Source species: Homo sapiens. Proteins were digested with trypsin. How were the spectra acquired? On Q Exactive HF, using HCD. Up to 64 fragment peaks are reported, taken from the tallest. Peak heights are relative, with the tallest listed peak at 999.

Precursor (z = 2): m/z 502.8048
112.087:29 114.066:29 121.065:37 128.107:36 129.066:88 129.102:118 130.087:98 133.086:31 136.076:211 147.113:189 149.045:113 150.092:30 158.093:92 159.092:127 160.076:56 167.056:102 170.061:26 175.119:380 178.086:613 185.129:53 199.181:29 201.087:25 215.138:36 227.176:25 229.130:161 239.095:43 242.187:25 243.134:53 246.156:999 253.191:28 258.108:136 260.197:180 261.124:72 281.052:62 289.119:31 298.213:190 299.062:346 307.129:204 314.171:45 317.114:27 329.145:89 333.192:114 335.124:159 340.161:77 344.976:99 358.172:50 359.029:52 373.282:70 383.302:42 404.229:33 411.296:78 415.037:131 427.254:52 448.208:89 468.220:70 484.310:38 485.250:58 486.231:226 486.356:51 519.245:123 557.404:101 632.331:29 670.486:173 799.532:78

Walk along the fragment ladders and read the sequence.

At charge 2+, a precursor m/z of 502.8048 gives a neutral mass of 1003.595 Da.

y ions: C-terminus first, starting mass water plus a proton (19.018):
y1 147.113: +128.095 = K
y2 260.197: +113.084 = L/I
y3 373.282: +113.085 = L/I
y5 557.404: +184.122 = a gap (could be A + L/I, in either order)
y6 670.486: +113.082 = L/I
y7 799.532: +129.046 = E
The gap from the last y ion to the whole peptide (MH+) is 205.07, which corresponds to Y with the terminal +42.01

b series from the N-terminal end, starting value H+ (1.007):
b? 335.124: +334.117 = a gap that this step does not resolve
b? 448.208: +113.084 = L/I
b? 519.245: +71.037 = A
b? 632.331: +113.086 = L/I
From the last b ion to the whole peptide (MH+ - H2O): 354.26 = a gap that this step does not resolve

This spectrum was matched to [Acetyl]-YELALILK, which has a computed mass of 1003.595 Da. Caveat: nothing in these steps tells L from I.

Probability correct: 0.90
Fragment annotation: y_1 (147.113), y_2 (260.197), y_3 (373.282), y_5 (557.404), y_6 (670.486), y_7 (799.532), b_2 (335.124), b_3 (448.208), b_4 (519.245), b_5 (632.331), y_1-H2O (129.102), y_1-NH3 (130.087), y_2-H2O (242.187), b_2-H2O (317.114), a_1 (178.086), a_2 (307.129), int. LAL (298.213), int. ELA (314.171), int. LALI (411.296), int. ELAL (427.254), immonium Y (136.076)